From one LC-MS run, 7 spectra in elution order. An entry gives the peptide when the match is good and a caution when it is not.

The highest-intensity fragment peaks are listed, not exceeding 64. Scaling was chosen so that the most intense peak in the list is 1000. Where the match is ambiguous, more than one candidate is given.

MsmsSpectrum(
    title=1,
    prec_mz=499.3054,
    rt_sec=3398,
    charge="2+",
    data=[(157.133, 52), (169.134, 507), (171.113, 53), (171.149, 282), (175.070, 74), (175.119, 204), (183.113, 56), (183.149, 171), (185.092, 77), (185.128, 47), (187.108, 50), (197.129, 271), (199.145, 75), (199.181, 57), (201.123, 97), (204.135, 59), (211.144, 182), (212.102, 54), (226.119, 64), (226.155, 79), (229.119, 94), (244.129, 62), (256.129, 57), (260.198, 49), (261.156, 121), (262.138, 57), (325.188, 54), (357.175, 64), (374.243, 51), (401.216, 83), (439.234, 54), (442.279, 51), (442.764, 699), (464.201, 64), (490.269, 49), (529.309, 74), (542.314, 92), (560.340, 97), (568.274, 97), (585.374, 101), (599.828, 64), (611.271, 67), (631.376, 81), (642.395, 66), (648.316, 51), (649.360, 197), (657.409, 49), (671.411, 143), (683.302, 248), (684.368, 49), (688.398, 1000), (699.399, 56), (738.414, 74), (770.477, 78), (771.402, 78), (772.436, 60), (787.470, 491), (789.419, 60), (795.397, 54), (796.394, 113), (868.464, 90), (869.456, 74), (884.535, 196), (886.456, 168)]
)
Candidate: IPVGATAQIK - 99%
Error: -0.5 ppm
Precursor neutral mass: 996.596 Da
Specificity: one end was not made by the enzyme
Stretches of unproven order: T6-Q8, I9-K10
Matched peaks: 183.149 a2, 211.144 b2, 226.119 internal ATA-H2O, 244.129 internal ATA, 260.198 y2, 325.188 internal PVGA, 442.764 y9++, 560.340 y5, 631.376 y6, 688.398 y7, 738.414 b8, 787.470 y8

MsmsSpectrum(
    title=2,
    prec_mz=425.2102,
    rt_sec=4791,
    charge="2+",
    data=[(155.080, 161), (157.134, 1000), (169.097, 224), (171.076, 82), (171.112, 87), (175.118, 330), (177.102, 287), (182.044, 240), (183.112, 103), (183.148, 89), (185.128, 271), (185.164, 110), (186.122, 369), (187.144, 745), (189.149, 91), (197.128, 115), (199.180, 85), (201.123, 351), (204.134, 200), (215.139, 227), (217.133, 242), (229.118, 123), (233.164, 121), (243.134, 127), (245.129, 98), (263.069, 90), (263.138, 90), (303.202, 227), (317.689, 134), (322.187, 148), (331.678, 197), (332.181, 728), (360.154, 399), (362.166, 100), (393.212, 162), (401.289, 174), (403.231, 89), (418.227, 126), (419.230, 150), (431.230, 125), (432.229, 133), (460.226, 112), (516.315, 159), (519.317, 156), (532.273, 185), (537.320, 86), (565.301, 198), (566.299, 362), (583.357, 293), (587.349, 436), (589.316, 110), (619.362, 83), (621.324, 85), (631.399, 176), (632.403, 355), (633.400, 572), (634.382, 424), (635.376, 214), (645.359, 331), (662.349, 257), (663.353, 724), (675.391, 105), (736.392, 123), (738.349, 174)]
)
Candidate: DM(+15.99)ADILR - 60%
Precursor neutral mass: 848.406 Da
Matched peaks: 175.118 y1, 263.069 b2, 393.212 p-CH4SO++, 401.289 y3, 516.315 y4, 587.349 y5

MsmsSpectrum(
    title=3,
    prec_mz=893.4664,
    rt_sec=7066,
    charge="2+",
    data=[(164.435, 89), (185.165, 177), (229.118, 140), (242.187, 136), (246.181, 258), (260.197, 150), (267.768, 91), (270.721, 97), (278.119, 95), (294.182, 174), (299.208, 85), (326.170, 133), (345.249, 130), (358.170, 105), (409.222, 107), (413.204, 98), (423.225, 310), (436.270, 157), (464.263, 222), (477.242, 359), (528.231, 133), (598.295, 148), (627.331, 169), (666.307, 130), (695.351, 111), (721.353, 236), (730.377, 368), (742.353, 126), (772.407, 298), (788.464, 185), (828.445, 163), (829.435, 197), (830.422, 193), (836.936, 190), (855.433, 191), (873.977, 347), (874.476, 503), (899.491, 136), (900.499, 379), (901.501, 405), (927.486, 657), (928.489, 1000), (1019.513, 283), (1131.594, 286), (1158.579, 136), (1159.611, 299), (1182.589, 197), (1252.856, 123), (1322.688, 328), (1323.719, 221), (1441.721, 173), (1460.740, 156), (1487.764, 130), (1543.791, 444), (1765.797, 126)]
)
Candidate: IGGVHYDLAEGTLDVVK - 90%
Error: -7.1 ppm
Precursor neutral mass: 1784.918 Da
Stretches of unproven order: G2-V4, A9-D14, V16-K17
Matched peaks: 246.181 y2, 345.249 y3, 436.270 a5, 464.263 b5, 598.295 b12-H2O++, 627.331 b6, 721.353 b14++, 730.377 y13++, 742.353 b7, 836.936 y16++, 855.433 b8, 1159.611 y11, 1322.688 y12, 1441.721 b14

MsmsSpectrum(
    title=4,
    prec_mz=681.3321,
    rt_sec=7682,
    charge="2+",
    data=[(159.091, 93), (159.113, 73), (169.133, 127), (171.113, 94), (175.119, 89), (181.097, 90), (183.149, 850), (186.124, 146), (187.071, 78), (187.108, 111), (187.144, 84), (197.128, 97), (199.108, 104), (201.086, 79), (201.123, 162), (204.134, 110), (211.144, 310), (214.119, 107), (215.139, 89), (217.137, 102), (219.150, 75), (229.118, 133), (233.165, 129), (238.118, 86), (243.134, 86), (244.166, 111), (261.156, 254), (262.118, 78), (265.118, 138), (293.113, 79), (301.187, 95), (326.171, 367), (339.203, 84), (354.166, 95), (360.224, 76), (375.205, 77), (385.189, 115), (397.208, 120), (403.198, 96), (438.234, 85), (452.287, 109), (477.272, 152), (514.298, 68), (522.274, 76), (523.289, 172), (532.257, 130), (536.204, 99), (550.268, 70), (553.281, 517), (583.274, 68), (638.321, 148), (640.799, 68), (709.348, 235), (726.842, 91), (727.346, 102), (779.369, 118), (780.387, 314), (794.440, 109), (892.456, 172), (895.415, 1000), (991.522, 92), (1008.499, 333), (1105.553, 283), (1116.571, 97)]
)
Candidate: (+27.99)-EVPIDAADYVGGK - 90%
Error: -1.0 ppm
Precursor neutral mass: 1360.650 Da
Stretches of unproven order: E1-V2, G12-K13
Matched peaks: 169.133 internal VP-CO, 183.149 internal PI-CO, 186.124 y2-H2O, 187.071 internal DA, 187.108 y2-NH3, 197.128 internal VP, 204.134 y2, 211.144 internal PI, 214.119 internal VGG, 229.118 a2, 261.156 y3, 326.171 a3, 354.166 b3, 360.224 y4, 397.208 internal PIDA, 523.289 y5, 553.281 y11++, 583.274 internal PIDAAD, 638.321 y6, 709.348 y7, 780.387 y8, 895.415 y9, 1008.499 y10, 1105.553 y11

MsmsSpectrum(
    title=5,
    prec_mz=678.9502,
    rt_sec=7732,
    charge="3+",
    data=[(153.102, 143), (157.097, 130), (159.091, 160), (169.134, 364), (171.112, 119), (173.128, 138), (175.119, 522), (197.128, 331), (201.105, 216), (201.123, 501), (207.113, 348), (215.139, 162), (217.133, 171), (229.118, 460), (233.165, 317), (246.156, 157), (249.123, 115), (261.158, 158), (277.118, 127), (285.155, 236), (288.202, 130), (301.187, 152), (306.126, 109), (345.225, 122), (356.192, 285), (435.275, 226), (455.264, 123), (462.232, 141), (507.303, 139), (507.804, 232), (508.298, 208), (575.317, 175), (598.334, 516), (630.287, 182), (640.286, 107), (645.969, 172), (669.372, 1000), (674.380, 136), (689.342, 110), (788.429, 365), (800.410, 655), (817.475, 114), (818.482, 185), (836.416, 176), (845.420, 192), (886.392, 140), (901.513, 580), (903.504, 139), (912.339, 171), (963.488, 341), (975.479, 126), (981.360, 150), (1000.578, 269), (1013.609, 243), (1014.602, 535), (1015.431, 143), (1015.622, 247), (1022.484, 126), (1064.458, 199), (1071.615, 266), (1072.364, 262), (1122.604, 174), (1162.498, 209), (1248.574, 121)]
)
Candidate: EEHPMC(+57.02)AGC(+57.02)YMAYFIR - 99%
Error: +1.5 ppm
Precursor neutral mass: 2033.829 Da
Specificity: one end was not made by the enzyme
Stretches of unproven order: E1-G8
Matched peaks: 175.119 y1, 288.202 y2, 435.275 y3, 598.334 y4, 669.372 y5, 800.410 y6, 912.339 b8, 963.488 y7, 1072.364 b9

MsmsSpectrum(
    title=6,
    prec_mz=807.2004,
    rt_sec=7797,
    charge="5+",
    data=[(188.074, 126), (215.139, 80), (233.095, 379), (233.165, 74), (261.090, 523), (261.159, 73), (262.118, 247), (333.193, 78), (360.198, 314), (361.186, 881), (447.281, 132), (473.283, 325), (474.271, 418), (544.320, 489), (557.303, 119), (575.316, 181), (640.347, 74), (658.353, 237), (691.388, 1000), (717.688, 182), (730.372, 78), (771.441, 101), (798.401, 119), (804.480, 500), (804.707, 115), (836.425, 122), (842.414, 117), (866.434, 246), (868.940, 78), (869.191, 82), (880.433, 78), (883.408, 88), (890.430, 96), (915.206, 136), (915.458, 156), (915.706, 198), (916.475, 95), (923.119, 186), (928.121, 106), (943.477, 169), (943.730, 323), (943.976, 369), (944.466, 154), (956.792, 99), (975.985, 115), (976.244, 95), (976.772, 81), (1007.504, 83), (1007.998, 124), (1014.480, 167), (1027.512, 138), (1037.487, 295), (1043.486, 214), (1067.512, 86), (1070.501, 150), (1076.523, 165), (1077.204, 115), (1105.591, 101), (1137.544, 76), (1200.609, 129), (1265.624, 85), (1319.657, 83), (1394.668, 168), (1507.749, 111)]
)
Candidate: MELGEPDESGRPRPVPVPNSEHIIEC(+57.02)DSVIFAIGQR selected as M+1 - 85%
Precursor neutral mass: 4030.966 Da (M+1 peak)
Stretches of unproven order: M1-E2, L3-S20, H22-I23, G34-R36
Matched peaks: 233.095 a2, 233.165 internal IF-CO, 261.090 b2, 261.159 internal IF, 360.198 y3, 473.283 y4, 544.320 y5, 691.388 y6, 804.480 y7, 915.458 b17-NH3++, 943.976 y16++, 1014.480 b27+++, 1043.486 b28+++, 1105.591 y10, 1137.544 b21++, 1265.624 y11, 1394.668 y12, 1507.749 y13

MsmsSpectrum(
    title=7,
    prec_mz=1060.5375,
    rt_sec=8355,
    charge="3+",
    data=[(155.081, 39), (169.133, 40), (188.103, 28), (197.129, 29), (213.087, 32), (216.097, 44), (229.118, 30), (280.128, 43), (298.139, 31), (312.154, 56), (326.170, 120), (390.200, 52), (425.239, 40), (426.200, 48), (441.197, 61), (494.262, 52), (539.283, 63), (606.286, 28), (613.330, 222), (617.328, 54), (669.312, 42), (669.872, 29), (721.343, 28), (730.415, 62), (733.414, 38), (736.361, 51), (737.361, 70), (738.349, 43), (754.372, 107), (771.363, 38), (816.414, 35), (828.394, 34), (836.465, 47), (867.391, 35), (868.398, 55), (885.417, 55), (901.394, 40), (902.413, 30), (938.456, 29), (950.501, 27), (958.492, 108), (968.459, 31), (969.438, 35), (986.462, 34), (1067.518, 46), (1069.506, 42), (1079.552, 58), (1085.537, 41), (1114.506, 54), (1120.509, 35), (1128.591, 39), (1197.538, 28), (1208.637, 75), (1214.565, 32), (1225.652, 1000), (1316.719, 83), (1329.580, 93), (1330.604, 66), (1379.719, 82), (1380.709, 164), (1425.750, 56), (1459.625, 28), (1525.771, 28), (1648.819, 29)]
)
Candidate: NTPDVNIMTVEDPVEVSIPGINQVQVNEK selected as M+1 - 99%
Precursor neutral mass: 3178.591 Da (M+1 peak)
Stretches of unproven order: N1-T2, P3-I7, P13-V16, G20-I21, N22-V24, Q25-V26, N27-K29
Matched peaks: 155.081 internal PG, 169.133 internal PV-CO, 188.103 a2, 197.129 internal PV, 213.087 internal PD, 216.097 b2, 229.118 internal VE, 312.154 internal PDV, 326.170 internal PVE, 390.200 y3, 425.239 internal PVEV, 426.200 internal PDVN, 441.197 internal VEDP, 539.283 internal PDVNI, 613.330 y11++, 617.328 y5, 669.872 y12++, 736.361 b7-H2O, 737.361 b7-NH3, 754.372 b7, 867.391 b8-H2O, 868.398 b8-NH3, 885.417 b8, 958.492 y8, 968.459 b9-H2O, 969.438 b9-NH3, 986.462 b9, 1067.518 b10-H2O, 1085.537 b10, 1128.591 y10, 1197.538 b11-NH3, 1208.637 y11-NH3, 1214.565 b11, 1225.652 y11, 1329.580 b12, 1425.750 y13

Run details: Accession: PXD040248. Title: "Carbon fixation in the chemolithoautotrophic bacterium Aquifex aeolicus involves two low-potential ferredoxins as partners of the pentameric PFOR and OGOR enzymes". The biological material was derived from Aquifex aeolicus. Experimental condition: strain: VF5; material: cells; medium: SME mineral medium with thiosulfate under H2/CO2; time: late exponential phase; extract: total protein extract (5% SDS), S-Trap digestion. Digested with trypsin. Instrument: Q Exactive (fragmentation by HCD).